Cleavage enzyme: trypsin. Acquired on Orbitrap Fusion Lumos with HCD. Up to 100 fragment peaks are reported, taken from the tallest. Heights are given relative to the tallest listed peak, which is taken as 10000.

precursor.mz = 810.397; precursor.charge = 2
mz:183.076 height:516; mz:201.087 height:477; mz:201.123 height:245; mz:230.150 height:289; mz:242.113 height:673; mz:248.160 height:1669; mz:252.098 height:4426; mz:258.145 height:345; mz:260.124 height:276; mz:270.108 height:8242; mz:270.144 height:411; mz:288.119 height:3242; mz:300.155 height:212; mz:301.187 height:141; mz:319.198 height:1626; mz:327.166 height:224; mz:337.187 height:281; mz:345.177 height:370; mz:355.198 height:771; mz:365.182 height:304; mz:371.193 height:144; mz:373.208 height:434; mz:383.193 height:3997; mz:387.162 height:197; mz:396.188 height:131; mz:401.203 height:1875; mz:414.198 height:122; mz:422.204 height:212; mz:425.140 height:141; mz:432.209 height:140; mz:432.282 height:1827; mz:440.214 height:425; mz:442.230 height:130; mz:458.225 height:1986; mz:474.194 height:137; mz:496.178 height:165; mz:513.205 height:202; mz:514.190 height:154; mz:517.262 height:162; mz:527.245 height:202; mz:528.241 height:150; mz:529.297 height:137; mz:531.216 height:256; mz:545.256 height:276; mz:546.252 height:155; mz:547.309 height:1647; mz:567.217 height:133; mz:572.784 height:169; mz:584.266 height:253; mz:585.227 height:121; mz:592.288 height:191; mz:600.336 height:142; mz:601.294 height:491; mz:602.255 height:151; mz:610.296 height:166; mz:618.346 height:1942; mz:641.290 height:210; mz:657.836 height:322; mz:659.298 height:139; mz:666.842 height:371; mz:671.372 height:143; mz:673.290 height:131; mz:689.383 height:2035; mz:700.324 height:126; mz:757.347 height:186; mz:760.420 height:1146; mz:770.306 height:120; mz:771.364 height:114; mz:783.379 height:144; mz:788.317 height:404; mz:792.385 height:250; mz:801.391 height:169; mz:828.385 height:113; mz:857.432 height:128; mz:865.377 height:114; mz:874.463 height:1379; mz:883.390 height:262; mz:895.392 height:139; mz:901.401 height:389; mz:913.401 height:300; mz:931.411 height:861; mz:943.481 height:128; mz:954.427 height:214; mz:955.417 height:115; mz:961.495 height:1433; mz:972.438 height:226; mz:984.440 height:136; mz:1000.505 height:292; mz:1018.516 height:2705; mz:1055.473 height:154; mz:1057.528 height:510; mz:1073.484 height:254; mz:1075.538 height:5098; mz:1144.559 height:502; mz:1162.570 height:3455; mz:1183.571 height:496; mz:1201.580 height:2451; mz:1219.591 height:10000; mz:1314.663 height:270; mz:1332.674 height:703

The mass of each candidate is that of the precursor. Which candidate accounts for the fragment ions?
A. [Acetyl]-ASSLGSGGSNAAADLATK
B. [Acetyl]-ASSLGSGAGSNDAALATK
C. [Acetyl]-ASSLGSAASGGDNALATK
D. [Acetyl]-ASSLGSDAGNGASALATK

Answer: A
Per candidate, the matched b and y ions number 24 for A, 17 for B, 14 for C and 14 for D.

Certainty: 99%
Assigned peaks: 183.076 is b2-H2O, 201.087 is b2, 201.123 is int. SL, 230.150 is y2-H2O, 248.160 is y2, 258.145 is int. SLG, 260.124 is a3, 270.108 is b3-H2O, 288.119 is b3, 300.155 is int. ADL, 301.187 is y3-H2O, 319.198 is y3, 345.177 is int. SSLG, 371.193 is int. AADL, 373.208 is a4, 383.193 is b4-H2O, 401.203 is b4, 432.282 is y4, 440.214 is b5-H2O, 458.225 is b5, 517.262 is a6, 527.245 is b6-H2O, 529.297 is y5-H2O, 545.256 is b6, 547.309 is y5, 572.784 is y13-H2O++, 584.266 is b7-H2O, 600.336 is y6-H2O, 601.294 is y14-H2O++, 610.296 is y14++, 618.346 is y6, 641.290 is b8-H2O, 657.836 is y15-H2O++, 659.298 is b8, 666.842 is y15++, 671.372 is y7-H2O, 689.383 is y7, 760.420 is y8, 801.391 is precursor-H2O++, 857.432 is y9-NH3, 874.463 is y9, 913.401 is b11-H2O, 931.411 is b11, 943.481 is y10-H2O, 961.495 is y10, 984.440 is b12-H2O, 1000.505 is y11-H2O, 1018.516 is y11, 1055.473 is b13-H2O, 1057.528 is y12-H2O, 1073.484 is b13, 1075.538 is y12, 1144.559 is y13-H2O, 1162.570 is y13, 1201.580 is y14-H2O, 1219.591 is y14, 1314.663 is y15-H2O, 1332.674 is y15